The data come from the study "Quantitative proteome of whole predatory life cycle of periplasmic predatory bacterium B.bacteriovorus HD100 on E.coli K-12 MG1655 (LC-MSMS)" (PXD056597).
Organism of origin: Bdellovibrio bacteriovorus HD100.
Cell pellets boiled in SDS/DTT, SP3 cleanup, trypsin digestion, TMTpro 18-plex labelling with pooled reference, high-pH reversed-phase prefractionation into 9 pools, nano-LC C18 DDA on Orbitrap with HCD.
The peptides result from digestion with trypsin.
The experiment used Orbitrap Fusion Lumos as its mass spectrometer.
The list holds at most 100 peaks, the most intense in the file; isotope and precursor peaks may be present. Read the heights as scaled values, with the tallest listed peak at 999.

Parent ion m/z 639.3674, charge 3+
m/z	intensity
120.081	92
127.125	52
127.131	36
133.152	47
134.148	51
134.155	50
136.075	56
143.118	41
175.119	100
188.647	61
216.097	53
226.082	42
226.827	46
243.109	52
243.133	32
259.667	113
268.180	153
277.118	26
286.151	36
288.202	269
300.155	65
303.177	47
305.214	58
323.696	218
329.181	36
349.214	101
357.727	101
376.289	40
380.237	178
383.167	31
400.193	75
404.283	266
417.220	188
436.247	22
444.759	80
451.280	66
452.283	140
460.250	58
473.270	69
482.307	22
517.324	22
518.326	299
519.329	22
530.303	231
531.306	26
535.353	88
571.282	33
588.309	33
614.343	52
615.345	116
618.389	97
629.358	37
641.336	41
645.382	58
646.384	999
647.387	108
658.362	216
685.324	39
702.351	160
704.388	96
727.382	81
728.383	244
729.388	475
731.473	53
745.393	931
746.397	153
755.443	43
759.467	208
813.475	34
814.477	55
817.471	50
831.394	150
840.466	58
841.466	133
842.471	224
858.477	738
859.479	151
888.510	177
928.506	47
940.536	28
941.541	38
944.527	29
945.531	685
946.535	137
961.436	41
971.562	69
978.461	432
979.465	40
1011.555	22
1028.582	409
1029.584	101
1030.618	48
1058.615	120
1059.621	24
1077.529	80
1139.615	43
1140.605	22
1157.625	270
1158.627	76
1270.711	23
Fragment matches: 175.119 is y1 +R, 303.177 is y2 +Q, 417.220 is y3 +N, 530.303 is y4 +I, 658.362 is y5 +Q, 745.393 is y6 +S, 858.477 is y7 +I, 971.562 is y8 +I, 1028.582 is y9 +G, 1157.625 is y10 +E, 1270.711 is y11 +L, 404.283 is b1 +(+304.21)-V, 518.326 is b2 +N, 646.384 is b3 +Q, 759.467 is b4 +L, 888.510 is b5 +E, 945.531 is b6 +G, 1058.615 is b7 +I, 286.151 is y2-NH3, 400.193 is y3-NH3, 641.336 is y5-NH3, 727.382 is y6-H2O, 840.466 is y7-H2O, 1011.555 is y9-NH3, 1139.615 is y10-H2O, 629.358 is b3-NH3, 928.506 is b6-NH3, 376.289 is a1, 618.389 is a3, 731.473 is a4, 1030.618 is a7, 216.097 is internal SQ, 243.109 is internal NQ, 243.133 is internal LE, 300.155 is internal LEG, 329.181 is internal ISQ, 305.214 is tag ion, 127.125 is reporter, 127.131 is reporter, 133.152 is reporter, 134.148 is reporter, 134.155 is reporter, 519.329 is b2+i, 531.306 is y4+i, 647.387 is b3+i, 746.397 is y6+i, 859.479 is y7+i, 946.535 is b6+i, 1029.584 is y9+i, 1059.621 is b7+i, 1158.627 is y10+i
Possible sequences:
1) (+304.21)-VNQLEGIISQINQR [0.99]
Modifications: a TMTpro tag on the N-terminus
Elemental formula: C76[13C]7H143N23[15N]2O26
Intensity explained: 62%
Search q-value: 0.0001
From protein: DUF4189 domain-containing protein (Bd2553, Q6MK59)
Protein's organism: Bdellovibrio bacteriovorus
Stretches of unproven order: none
Likely interfering peptide: (+304.21)-FYNLVFENQGDLR (3+), giving 288.202 is y2, 460.250 is y4, 588.309 is y5, 615.345 is b2, 702.351 is y6, 729.388 is b3, 831.394 is y7, 842.471 is b4, 941.541 is b5, 978.461 is y8, 1077.529 is y9